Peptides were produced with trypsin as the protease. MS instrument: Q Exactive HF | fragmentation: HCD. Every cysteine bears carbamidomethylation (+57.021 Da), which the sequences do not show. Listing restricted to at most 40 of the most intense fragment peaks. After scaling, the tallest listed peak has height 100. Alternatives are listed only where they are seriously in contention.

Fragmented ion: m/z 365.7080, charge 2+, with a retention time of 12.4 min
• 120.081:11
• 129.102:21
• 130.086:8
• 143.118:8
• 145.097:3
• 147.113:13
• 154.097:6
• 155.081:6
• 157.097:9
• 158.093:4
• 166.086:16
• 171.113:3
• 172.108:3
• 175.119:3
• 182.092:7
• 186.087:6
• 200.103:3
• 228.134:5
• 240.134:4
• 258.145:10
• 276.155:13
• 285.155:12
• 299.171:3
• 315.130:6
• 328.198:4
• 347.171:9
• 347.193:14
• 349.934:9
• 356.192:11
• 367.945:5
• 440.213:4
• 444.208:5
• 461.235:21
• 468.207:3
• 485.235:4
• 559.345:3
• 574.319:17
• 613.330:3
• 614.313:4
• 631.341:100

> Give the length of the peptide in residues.
7 residues long.

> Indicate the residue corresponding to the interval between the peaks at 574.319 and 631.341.
For a gap of 57.022, the match is glycine (G), with residue mass 57.021.

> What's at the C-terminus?
Lysine (K)

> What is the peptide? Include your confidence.
VGLNAEK - 99%

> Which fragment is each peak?
129.10 [a2]; 130.09 [y1-NH3]; 143.12 [internal GL-CO]; 147.11 [y1]; 157.10 [b2]; 158.09 [internal NA-CO]; 171.11 [internal GL]; 186.09 [internal NA]; 228.13 [internal LN]; 258.15 [y2-H2O]; 276.16 [y2]; 285.16 [internal GLN]; 299.17 [internal LNA]; 315.13 [internal NAE]; 347.19 [y3]; 356.19 [internal GLNA]; 444.21 [y4-NH3]; 461.24 [y4]; 574.32 [y5]; 613.33 [y6-H2O]; 614.31 [y6-NH3]; 631.34 [y6]